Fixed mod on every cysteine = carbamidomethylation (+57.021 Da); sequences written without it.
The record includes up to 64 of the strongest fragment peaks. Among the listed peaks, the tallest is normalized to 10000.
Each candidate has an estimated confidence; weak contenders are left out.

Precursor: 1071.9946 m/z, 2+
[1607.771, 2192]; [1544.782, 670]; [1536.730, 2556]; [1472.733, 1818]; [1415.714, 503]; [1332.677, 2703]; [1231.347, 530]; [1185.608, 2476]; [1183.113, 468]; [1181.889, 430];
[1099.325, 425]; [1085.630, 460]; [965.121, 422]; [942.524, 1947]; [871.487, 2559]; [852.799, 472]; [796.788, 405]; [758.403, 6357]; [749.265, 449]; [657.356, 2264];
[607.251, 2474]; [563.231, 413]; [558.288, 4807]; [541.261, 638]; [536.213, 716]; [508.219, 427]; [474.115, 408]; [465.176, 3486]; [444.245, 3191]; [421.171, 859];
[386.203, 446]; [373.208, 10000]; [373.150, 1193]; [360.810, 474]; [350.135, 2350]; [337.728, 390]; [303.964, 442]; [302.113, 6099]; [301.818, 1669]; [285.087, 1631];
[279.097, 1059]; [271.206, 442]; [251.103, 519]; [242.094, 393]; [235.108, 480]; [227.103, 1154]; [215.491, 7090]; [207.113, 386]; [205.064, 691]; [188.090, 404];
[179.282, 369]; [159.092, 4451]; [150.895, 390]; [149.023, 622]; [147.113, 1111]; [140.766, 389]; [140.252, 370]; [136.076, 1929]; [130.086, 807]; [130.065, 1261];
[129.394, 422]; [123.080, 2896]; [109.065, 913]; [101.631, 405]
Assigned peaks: [(373.208, "y3"), (758.403, "y7"), (302.113, "b2"), (558.288, "y5"), (159.092, "imm. W"), (465.176, "b3"), (444.245, "y4"), (1332.677, "y12"), (871.487, "y8"), (1536.730, "y14"), (1185.608, "y11"), (607.251, "b5"), (350.135, "DYA internal"), (657.356, "y6"), (1607.771, "y15"), (942.524, "y9"), (136.076, "imm. Y"), (1472.733, "y14-CH4SO"), (227.103, "PE internal"), (147.113, "y1"), (279.097, "DY internal"), (421.171, "DYAA internal"), (130.086, "y1-NH3"), (536.213, "b4"), (205.064, "GM(ox) internal"), (541.261, "y5-NH3"), (251.103, "DY-CO internal"), (1415.714, "y13-CH4SO"), (235.108, "YA internal"), (386.203, "TVNA internal"), (508.219, "a4"), (207.113, "YA-CO internal")]
Leading candidate: WDYAAGM(ox)FNEAITVNAPEK (confidence 0.99)
Modifications: oxidation on M7 | Chemical formula: C96H139N23O31S | Theoretical neutral mass: 2141.9728 Da | Precursor mass error: +0.9 ppm | Share of listed intensity explained: 73% | Protein: NAD(P)H-quinone oxidoreductase subunit H (ndhH, P27724) | Position in protein: 70-88 | Species: Synechocystis sp. | Neutral mass: 2141.975 Da | Stretches of unproven order: W1-D2, G6-M7, N9-E10, P17-E18

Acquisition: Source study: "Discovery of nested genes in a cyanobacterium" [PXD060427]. Species sampled: Synechocystis sp. PCC 6803. Sample conditions: strain: PCC 6803 wild type; material: cells; genotype: wild type carrying rhamnose-inducible FLAG-tagged protein plasmid; medium: CD medium, high-density cultivation; time: 24 h after rhamnose induction; extract: anti-FLAG co-immunoprecipitation eluate. Protease: trypsin. What were the spectra measured on? Q Exactive HF. The peak lists were processed by MaxQuant, which moves fragments of known charge to their 1+ m/z.